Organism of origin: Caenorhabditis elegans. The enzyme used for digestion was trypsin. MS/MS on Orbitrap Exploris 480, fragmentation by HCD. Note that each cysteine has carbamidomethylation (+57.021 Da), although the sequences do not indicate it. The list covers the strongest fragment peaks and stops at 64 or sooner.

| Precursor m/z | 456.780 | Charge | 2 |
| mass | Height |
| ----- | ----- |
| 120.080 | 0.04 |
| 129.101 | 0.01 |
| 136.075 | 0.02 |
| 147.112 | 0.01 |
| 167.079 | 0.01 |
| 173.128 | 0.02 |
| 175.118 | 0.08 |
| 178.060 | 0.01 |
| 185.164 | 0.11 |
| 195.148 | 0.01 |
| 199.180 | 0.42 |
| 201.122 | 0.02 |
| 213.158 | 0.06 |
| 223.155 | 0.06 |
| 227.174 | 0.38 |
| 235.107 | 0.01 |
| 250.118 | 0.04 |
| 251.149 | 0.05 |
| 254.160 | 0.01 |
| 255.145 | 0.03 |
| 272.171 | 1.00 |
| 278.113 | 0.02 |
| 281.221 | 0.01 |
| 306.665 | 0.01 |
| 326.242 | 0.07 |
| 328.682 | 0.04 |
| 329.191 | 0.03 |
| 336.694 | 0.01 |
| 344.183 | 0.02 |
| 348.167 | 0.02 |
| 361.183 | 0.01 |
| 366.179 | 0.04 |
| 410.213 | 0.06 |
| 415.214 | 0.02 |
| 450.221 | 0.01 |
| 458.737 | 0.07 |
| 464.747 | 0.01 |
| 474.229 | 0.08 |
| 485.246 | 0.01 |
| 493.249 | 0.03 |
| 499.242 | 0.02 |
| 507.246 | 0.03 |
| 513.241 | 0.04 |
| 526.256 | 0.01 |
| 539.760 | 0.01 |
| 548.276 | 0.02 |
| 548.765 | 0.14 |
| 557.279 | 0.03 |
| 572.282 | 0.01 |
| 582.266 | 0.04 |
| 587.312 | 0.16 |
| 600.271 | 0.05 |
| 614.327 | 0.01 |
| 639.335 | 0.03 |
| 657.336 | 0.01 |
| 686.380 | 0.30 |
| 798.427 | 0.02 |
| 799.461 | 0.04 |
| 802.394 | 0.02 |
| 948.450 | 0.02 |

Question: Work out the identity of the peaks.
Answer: y1 (175.118), y2 (272.171), y4 (474.229), y5 (587.312), y6 (686.380), y7 (799.461), b2 (227.174), b3 (326.242), y2-H2O (254.160), y2-NH3 (255.145), a2 (199.180), int IS-CO (173.128), int LV-CO (185.164), int IS (201.122), int LV (213.158), int VISD (415.214)

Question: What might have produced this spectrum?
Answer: LLVISDPR (very strong, 99%)